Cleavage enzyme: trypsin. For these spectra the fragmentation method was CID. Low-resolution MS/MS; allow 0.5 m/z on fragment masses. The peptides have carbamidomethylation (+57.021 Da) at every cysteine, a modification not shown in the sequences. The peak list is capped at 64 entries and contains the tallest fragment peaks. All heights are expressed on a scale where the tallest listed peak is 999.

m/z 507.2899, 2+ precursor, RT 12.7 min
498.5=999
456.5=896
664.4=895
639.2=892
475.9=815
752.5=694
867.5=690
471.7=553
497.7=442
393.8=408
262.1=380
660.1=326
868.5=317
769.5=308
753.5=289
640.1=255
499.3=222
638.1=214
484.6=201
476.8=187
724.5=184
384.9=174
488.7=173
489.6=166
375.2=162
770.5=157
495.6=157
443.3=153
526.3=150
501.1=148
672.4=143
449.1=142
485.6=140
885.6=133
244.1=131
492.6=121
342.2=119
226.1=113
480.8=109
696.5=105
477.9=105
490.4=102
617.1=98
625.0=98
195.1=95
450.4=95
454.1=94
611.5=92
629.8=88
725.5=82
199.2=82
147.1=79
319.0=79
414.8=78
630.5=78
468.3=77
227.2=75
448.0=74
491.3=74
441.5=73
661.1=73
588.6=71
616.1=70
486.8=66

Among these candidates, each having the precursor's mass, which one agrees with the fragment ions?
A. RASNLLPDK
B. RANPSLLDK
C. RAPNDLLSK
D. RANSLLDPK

(B)

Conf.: 99%
Marked peaks:
- 498.5: parent-H2O++
- 639.2: b6
- 752.5: b7
- 867.5: b8
- 393.8: y7++
- 262.1: y2
- 868.5: b8 iso1
- 753.5: b7 iso1
- 640.1: b6 iso1
- 375.2: y3
- 526.3: b5
- 672.4: y6
- 244.1: y2-H2O
- 342.2: b3
- 147.1: y1